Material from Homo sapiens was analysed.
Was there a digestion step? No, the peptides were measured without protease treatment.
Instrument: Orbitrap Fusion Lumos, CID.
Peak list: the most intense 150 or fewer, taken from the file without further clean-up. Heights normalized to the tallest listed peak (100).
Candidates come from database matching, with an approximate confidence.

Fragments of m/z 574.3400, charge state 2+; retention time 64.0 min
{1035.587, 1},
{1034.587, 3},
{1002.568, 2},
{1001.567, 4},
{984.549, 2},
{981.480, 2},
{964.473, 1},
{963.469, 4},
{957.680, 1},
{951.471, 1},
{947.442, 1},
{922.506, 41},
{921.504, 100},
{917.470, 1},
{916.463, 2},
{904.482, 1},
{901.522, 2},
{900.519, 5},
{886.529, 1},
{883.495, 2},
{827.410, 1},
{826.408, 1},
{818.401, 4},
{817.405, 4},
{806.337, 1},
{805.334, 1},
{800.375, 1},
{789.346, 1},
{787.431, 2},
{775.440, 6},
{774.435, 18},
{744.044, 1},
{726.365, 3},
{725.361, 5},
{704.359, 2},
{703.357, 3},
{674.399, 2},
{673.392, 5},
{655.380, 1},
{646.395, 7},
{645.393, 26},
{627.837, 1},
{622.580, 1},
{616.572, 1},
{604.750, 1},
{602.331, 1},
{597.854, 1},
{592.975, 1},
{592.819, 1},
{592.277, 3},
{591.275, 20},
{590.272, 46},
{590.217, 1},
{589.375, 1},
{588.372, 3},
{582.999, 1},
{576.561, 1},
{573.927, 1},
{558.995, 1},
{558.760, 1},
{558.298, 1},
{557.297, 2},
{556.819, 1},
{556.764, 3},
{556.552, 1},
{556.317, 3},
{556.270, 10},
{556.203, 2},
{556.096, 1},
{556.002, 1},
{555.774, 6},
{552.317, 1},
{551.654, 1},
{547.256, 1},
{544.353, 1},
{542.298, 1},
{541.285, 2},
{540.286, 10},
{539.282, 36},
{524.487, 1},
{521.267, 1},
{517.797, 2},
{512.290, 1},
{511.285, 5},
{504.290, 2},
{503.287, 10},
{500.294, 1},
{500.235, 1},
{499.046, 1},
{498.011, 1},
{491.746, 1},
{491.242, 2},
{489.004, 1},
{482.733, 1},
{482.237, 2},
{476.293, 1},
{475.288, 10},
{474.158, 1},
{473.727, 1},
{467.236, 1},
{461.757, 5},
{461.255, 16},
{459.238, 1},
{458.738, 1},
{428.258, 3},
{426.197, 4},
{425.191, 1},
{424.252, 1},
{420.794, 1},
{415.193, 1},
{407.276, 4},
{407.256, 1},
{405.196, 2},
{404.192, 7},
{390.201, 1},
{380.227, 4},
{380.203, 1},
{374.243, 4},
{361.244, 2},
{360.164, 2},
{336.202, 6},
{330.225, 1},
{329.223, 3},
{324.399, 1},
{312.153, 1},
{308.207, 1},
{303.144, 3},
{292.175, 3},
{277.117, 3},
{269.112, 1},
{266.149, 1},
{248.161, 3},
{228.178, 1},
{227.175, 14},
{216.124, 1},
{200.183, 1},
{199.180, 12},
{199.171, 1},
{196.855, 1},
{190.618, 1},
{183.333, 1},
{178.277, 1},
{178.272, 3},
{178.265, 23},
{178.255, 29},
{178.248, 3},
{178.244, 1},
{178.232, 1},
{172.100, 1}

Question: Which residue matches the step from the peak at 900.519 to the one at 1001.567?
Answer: Taking the difference yields 101.048, in agreement with threonine (T), residue mass 101.048.

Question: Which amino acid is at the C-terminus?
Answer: K, that is, lysine.

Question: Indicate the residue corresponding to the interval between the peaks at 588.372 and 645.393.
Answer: Gap 57.021: glycine (G), residue mass 57.021.

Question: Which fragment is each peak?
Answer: 199.180 = a2, 200.183 = a2 iso1, 227.175 = b2, 228.178 = b2 iso1, 248.161 = y2, 277.117 = int. FE, 361.244 = y3, 374.243 = b3, 390.201 = int. LFE, 461.255 = y8++, 461.757 = y8++ iso1, 475.288 = y4, 476.293 = y4 iso1, 503.287 = b4, 504.290 = b4 iso1, 517.797 = y9++, 542.298 = b5-H2O, 588.372 = y5, 589.375 = y5 iso1, 645.393 = y6, 646.395 = y6 iso1, 655.380 = b6-H2O, 673.392 = b6, 674.399 = b6 iso1, 774.435 = y7, 775.440 = y7 iso1, 787.431 = b7, 883.495 = b8-NH3, 900.519 = b8, 901.522 = b8 iso1, 904.482 = y8-NH3, 921.504 = y8, 922.506 = y8 iso1, 984.549 = b9-NH3, 1001.567 = b9, 1002.568 = b9 iso1, 1034.587 = y9, 1035.587 = y9 iso1

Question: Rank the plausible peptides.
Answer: ILFEGLNITK
Est. probability: 0.99
Apparently also in the isolation window: ETVNIWTHF (2+, m/z 573.78): 303.144 = y2, 404.192 = y3, 557.297 = b5, 590.272 = y4, 703.357 = y5, 817.405 = y6, 916.463 = y7, 981.480 = b8